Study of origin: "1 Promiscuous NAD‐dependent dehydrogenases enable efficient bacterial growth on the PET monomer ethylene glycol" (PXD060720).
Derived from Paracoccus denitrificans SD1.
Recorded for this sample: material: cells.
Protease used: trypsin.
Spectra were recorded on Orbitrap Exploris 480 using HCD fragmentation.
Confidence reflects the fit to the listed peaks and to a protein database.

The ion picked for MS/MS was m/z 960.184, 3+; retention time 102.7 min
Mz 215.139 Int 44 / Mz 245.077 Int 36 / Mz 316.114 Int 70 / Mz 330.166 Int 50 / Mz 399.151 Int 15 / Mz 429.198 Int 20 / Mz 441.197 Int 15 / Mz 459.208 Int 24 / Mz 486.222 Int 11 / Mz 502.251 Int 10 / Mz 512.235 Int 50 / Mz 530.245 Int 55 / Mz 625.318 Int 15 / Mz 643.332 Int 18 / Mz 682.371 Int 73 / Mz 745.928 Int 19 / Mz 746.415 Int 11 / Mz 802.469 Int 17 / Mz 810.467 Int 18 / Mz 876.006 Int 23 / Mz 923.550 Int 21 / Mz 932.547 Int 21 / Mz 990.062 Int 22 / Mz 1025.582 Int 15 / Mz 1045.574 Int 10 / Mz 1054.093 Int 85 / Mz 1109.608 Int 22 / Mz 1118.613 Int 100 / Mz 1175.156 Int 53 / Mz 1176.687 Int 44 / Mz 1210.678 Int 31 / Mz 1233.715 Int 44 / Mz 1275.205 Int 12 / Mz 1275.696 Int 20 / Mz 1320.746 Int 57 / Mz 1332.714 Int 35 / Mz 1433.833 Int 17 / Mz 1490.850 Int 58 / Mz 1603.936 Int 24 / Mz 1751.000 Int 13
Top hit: TLDEAIEGADLFLGLSGPGVLKPHMVAK (0.99)
Modified residues: none | Chemical formula: C130H212N32O39S | Theoretical neutral mass: 2877.5310 Da | Bond coverage: 19 of 27 | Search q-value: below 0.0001 | From protein: Malate dehydrogenase (Oxaloacetate-decarboxylating) (NADP(+))., Phosphate acetyltransferase (Pden_2224, A1B472) | Residues: 252-279 | Measured neutral mass: 2877.530 Da | Order taken from the database: T1-L2, P18-V20, P23-K28
Fragment annotation:
1118.613 y22(2+)
1054.093 y21(2+)
682.371 y6
316.114 int(DEA)
1490.850 y15
1320.746 y13
530.245 b5
1175.156 y23(2+)
330.166 b3
512.235 b5-H2O
1233.715 y12
1176.687 y11
215.139 b2
245.077 int(DE)
1332.714 y26(2+)
1210.678 y24(2+)
1603.936 y16
459.208 b4
876.006 y17(2+)
990.062 y19(2+)
1109.608 y22-H2O(2+)
923.550 y8
932.547 y18(2+)
1275.696 y25(2+) iso1
429.198 int(LDEA)
745.928 y15(2+)
810.467 y7
643.332 b6
1433.833 y14
802.469 y16(2+)
625.318 b6-H2O
1025.582 y20(2+)
441.197 b4-H2O
1751.000 y17
1275.205 y25(2+)
502.251 a5
1045.574 y21-NH3(2+)